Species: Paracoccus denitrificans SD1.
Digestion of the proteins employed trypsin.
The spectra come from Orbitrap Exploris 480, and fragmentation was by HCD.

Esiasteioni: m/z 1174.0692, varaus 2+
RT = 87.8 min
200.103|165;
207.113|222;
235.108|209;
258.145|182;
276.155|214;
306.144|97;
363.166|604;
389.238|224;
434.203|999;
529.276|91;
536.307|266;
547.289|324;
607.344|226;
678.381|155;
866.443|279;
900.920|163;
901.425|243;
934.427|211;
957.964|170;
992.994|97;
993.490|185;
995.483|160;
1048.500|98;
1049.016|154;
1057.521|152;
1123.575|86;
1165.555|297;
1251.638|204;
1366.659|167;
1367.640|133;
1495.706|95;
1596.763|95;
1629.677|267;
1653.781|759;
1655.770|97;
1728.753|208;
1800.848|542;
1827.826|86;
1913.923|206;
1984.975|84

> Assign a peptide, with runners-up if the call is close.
{"SFQALFGTEDQKEGMAAFLEK": 0.99}

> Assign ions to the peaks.
200.103 int. QA | 207.113 a2 | 235.108 b2 | 258.145 y2-H2O | 276.155 y2 | 306.144 int. FGT | 363.166 b3 | 389.238 y3 | 434.203 b4 | 529.276 b5-H2O | 536.307 y4 | 547.289 b5 | 607.344 y5 | 678.381 y6 | 866.443 y8 | 900.920 y16^2 | 901.425 y16^2+i | 992.994 y18^2 | 993.490 y18^2+i | 995.483 y9 | 1048.500 y19-NH3^2 | 1123.575 y10 | 1165.555 parent-NH3^2 | 1251.638 y11 | 1366.659 y12 | 1495.706 y13 | 1596.763 y14 | 1653.781 y15 | 1800.848 y16 | 1913.923 y17 | 1984.975 y18

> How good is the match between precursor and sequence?
Theoretical m/z 1174.0674; mass error +1.6 ppm.

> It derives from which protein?
enoyl-CoA hydratase (Pden_4513, A1BAN3), residues 230 to 250.

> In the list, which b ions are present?
b2, b3, b4 and b5.

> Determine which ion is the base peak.
The peak at m/z 434.203 comes from b4, that is, the first 4 residues (SFQA), charge 1+.